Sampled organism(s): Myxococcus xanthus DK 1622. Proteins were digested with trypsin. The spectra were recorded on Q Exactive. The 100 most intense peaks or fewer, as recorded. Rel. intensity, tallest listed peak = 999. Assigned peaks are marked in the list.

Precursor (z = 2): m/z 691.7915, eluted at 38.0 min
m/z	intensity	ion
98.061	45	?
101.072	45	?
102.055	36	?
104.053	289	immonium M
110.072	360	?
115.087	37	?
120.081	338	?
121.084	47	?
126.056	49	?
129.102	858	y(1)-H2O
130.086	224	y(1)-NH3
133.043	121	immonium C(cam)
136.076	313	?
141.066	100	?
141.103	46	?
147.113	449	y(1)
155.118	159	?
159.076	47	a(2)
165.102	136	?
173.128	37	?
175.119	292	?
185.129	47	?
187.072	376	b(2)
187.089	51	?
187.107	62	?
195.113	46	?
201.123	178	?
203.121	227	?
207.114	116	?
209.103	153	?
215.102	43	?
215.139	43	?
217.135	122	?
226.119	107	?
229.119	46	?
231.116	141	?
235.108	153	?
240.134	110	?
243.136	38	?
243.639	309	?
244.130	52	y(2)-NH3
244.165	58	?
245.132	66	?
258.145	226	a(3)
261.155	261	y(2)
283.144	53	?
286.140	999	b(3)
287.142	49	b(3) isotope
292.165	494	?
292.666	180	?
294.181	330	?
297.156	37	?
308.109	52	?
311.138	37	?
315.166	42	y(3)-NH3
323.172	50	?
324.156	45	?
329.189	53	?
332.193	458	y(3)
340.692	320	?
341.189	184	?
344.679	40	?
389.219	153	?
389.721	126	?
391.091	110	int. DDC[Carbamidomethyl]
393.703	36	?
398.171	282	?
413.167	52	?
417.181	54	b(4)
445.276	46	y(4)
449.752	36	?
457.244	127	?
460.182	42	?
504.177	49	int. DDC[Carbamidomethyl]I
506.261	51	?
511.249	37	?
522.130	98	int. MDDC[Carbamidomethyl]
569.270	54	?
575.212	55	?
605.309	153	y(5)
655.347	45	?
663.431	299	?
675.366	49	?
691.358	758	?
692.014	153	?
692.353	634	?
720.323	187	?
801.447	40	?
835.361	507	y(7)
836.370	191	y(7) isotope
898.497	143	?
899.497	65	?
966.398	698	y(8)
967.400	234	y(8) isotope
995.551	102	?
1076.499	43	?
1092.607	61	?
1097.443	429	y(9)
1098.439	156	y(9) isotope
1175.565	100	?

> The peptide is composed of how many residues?
Length: 12 residues.

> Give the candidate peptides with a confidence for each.
ADVMMDDC[Carbamidomethyl]IANK, probability 0.99

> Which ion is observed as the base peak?
The ion b(3) accounts for m/z 286.140: the first 3 residues (ADV), charge 1+.

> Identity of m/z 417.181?
m/z 417.181 = b(4); the first 4 residues (ADVM), charge 1+.